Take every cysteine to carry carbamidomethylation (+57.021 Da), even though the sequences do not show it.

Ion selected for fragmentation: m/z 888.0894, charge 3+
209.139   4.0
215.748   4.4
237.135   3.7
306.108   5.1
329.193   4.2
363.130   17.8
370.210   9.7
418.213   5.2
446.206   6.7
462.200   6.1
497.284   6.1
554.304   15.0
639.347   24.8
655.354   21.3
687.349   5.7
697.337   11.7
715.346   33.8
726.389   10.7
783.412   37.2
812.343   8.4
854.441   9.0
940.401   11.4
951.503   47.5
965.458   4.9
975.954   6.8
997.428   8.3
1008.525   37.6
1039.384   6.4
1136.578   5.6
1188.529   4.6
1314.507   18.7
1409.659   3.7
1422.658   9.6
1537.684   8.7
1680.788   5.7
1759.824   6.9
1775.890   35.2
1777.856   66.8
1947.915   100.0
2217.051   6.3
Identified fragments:
- y3, 329.193
- y5, 497.284
- y6, 554.304
- y7, 655.354
- y8, 726.389
- y9, 783.412
- y10, 854.441
- y11, 951.503
- y12, 1008.525
- y13, 1136.578
- y16, 1409.659
- y19, 1680.788
- y20, 1777.856
- y22, 1947.915
- y25, 2217.051
- b5, 446.206
- b8, 715.346
- y20-18, 1759.824
- y22-18^2, 965.458
- b8-18, 697.337
- a5, 418.213
- a8, 687.349
Peptide: GLSGMP[Oxidation]GVP[Oxidation]GPP[Oxidation]GTSGEQGPAGATGPAGPR
Assignment confidence: 55%
Not ruled out: GLSGM[Oxidation]PGVP[Oxidation]GPP[Oxidation]GTSGEQGPAGATGPAGPR 5%

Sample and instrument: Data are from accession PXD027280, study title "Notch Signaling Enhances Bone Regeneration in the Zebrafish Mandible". Sampled organism(s): Danio rerio. Proteins were subjected to digestion with trypsin. What were the spectra measured on? Q Exactive HF. Fragment peaks have been charge-reduced to 1+ wherever their charge could be determined.